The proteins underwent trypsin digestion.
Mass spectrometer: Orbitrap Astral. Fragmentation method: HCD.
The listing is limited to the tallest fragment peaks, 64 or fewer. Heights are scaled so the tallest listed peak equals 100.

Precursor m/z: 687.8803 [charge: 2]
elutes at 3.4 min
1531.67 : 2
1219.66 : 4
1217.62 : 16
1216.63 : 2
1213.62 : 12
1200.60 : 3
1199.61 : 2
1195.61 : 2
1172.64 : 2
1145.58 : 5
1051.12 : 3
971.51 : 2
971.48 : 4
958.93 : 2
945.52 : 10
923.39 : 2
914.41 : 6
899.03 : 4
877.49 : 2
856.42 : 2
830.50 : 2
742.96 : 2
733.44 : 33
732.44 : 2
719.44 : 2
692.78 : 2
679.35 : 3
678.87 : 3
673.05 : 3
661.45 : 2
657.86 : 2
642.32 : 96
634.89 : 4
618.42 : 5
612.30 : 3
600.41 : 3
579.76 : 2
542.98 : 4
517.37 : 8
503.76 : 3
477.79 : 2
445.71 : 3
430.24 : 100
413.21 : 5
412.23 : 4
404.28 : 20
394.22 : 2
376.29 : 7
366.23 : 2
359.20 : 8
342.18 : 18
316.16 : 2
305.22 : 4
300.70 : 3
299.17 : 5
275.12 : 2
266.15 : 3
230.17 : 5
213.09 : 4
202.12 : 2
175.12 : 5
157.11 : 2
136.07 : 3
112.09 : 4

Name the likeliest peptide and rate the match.
(tmtpro)-VLTDPDAPSR (secure)

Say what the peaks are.
- immonium R-NH3, 112.09
- y1-H2O, 157.11
- y1, 175.12
- internal DP, 213.09
- y3-NH3, 342.18
- y3, 359.20
- a1, 376.29
- b1, 404.28
- y4-H2O, 412.23
- y4-NH3, 413.21
- y4, 430.24
- b2, 517.37
- b3-H2O, 600.41
- b3, 618.42
- y6, 642.32
- precursor-H2O^2+, 678.87
- b4, 733.44
- b5, 830.50
- b6, 945.52
- y9, 971.48

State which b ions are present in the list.
b1, b2, b3, b4, b5 and b6.